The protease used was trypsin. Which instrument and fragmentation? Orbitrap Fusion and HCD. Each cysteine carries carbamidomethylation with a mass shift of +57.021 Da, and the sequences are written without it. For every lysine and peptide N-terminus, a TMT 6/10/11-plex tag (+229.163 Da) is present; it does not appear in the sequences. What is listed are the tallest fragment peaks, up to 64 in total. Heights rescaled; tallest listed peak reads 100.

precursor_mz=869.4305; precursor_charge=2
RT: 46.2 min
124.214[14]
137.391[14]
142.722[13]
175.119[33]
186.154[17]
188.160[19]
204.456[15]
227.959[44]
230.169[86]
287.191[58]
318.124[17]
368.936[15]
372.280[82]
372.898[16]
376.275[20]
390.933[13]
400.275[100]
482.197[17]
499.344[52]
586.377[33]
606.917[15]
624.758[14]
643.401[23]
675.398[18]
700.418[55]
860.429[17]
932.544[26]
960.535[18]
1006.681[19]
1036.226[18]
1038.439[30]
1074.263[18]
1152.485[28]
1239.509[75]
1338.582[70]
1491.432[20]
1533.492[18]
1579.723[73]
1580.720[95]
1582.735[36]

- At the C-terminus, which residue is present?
  The residue is arginine (R).

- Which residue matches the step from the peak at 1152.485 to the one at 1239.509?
  Gap 87.024: serine (S), residue mass 87.032.

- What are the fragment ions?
  175.119 -> y(1), 1038.439 -> y(9), 1152.485 -> y(11), 1239.509 -> y(12), 1338.582 -> y(13), 287.191 -> b(1), 400.275 -> b(2), 499.344 -> b(3), 586.377 -> b(4), 643.401 -> b(5), 700.418 -> b(6), 960.535 -> b(8), 318.124 -> y(2)-NH3, 372.280 -> a(2), 932.544 -> a(8), 860.429 -> prec-H2O++, 230.169 -> tag ion

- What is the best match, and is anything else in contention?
  GIVSGGPYGSNQGCR, probability 99%

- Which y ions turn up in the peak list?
  y1, y9, y11, y12 and y13.

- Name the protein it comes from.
  Cathepsin B, isoform A (CtsB, Q9VY87), residues 172 to 186.

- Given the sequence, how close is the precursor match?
  Error in ppm: -0.1 (calculated m/z 869.4306).